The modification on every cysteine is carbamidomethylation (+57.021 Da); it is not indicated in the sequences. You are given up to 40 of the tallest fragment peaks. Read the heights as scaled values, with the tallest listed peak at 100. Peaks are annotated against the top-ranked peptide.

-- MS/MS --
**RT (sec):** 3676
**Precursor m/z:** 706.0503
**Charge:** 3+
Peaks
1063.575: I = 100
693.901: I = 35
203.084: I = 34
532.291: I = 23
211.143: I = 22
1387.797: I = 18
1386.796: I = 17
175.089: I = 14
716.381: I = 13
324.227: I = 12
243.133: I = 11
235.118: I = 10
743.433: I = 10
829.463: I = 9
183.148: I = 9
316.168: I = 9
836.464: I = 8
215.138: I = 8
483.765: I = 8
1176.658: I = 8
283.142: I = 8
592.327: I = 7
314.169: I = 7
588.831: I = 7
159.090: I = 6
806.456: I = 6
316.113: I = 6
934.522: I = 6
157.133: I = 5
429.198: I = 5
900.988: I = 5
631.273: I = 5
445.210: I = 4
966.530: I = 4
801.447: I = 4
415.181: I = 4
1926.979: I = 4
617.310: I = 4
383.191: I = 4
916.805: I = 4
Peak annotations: y5 at 617.310, y6 +V at 716.381, y7 +I at 829.463, y8 +H at 966.530, y8++ at 483.765, y9 +P at 1063.575, y9++ at 532.291, y10 +I at 1176.658, y10++ at 588.831, y12 +PI at 1386.796, y12++ at 693.901, y13++ +V at 743.433, y15++ +AD at 836.464, y16++ +E at 900.988, b2 +MA at 203.084, b3 +I at 316.168, b4 +E at 445.210, b6 +AD at 631.273, a2 at 175.089, internal PI-CO at 183.148, internal PI at 211.143, internal IE-CO at 215.138, internal PH at 235.118, internal IE at 243.133, internal AIE at 314.169, internal EAD at 316.113, internal PII at 324.227, internal ADVP at 383.191, internal EADV at 415.181, internal IEAD at 429.198, Imm-W at 159.090, y12 13C at 1387.797
Potential peptides:
1. MAIEADVPIIPHIVWGAQR, probability 0.99
Theoretical neutral mass: 2115.1299 Da | Precursor mass error: -0.4 ppm | Matched intensity: 91% | Backbone bonds with an ion: 11 of 18 | Species: Mycolicibacterium smegmatis | Neutral mass: 2115.129 Da | Stretches of unproven order: M1-A2, A5-D6, P8-I9, W15-R19

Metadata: Organism of origin: Mycolicibacterium smegmatis. Experimental condition: material: cells; genotype: ApeB-FLAG; treatment: anhydrotetracycline induction; dose: 10 ng/mL anhydrotetracycline; time: stationary phase (24 h); medium: Middlebrook 7H9 with 0.2% glycerol and 0.05% Tween 80; extract: anti-FLAG immunoprecipitation eluate. The digesting enzyme was trypsin. For these measurements the instrument was Orbitrap Fusion Lumos and fragmentation was done by HCD.